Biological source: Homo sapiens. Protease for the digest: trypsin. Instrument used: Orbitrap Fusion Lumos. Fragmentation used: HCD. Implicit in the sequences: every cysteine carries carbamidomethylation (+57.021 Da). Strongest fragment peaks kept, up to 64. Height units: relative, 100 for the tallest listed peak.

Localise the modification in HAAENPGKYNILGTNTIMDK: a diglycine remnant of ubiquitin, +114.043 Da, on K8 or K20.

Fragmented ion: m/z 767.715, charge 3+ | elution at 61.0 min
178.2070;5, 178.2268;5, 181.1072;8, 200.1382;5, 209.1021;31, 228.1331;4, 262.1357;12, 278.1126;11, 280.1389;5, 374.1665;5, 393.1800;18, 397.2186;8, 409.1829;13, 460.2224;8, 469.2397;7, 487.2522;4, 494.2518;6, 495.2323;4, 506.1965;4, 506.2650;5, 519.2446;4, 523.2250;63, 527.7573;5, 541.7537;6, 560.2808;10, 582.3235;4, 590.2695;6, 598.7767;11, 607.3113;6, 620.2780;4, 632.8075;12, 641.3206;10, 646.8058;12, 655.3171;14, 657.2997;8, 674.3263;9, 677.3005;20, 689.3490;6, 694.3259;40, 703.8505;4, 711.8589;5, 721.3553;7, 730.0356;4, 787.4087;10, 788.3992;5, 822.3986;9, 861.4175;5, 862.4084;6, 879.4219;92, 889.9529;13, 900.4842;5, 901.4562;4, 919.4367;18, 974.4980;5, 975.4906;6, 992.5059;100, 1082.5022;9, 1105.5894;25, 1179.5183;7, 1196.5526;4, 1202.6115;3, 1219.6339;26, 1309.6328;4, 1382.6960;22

The modified residue is K8: HAAENPGK[+114.0429]YNILGTNTIMDK. Putting the modification on K8 matches y8 at 879.4219, y9 at 992.5059 and y10 at 1105.5894; putting it on K20 does not.

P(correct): 99%
Peak assignments: y3 at 393.1800, y4 at 506.2650, y5 at 607.3113, y6 at 721.3553, y7 at 822.3986, y8 at 879.4219, y9 at 992.5059, y10 at 1105.5894, y11 at 1219.6339, y12 at 1382.6960, y15++ at 889.9529, b2 at 209.1021, b3 at 280.1389, b4 at 409.1829, b5 at 523.2250, b6 at 620.2780, b7 at 677.3005, b8 at 919.4367, b8++ at 460.2224, b9 at 1082.5022, b9++ at 541.7537, b10 at 1196.5526, b10++ at 598.7767, b11 at 1309.6328, b11++ at 655.3171, b12++ at 711.8589, y8-H2O at 861.4175, y9-H2O at 974.4980, y11-NH3 at 1202.6115, b5-NH3 at 506.1965, b10-NH3 at 1179.5183, b11-NH3++ at 646.8058, a2 at 181.1072, a5 at 495.2323, int NI-CO at 200.1382, int NI at 228.1331, int YN at 278.1126, int GTNT at 374.1665, int PGK[+114.0429] at 397.2186, int PGK[+114.0429]Y at 560.2808, int PGK[+114.0429]YN at 674.3263, int PGK[+114.0429]YNI at 787.4087